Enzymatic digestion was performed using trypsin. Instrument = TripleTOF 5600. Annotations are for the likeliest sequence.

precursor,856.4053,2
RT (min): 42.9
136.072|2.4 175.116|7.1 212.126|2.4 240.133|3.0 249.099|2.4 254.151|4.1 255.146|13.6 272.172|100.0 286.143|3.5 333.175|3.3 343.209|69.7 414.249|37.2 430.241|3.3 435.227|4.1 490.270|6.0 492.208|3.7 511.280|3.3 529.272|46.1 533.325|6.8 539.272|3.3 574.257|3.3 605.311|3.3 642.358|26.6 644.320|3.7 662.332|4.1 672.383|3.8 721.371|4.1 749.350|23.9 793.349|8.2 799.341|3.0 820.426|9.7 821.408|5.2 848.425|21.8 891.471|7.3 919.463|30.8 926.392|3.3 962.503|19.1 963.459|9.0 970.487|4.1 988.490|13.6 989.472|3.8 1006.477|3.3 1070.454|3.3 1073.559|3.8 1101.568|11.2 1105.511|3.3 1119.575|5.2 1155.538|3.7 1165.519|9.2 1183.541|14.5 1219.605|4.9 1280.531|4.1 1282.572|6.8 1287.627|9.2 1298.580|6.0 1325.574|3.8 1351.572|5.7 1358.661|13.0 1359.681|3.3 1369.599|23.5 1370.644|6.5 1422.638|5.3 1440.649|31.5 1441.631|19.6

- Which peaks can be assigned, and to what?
  y1 = 175.116, y2 = 272.172, y3 = 343.209, y4 = 414.249, y5 = 529.272, y6 = 642.358, y7 = 793.349, y9 = 963.459, y10 = 1119.575, b7 = 749.350, b8 = 848.425, b9 = 919.463, b10 = 1070.454, b11 = 1183.541, b12 = 1298.580, b13 = 1369.599, b14 = 1440.649, y2-NH3 = 255.146, b3-H2O = 240.133, b11-H2O = 1165.519, b14-H2O = 1422.638, a8 = 820.426, a9 = 891.471, a11 = 1155.538

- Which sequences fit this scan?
  GSIGDYRVAC(+47.98)LDAAPR, probability 90%

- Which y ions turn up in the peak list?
  y1, y2, y3, y4, y5, y6, y7, y9 and y10.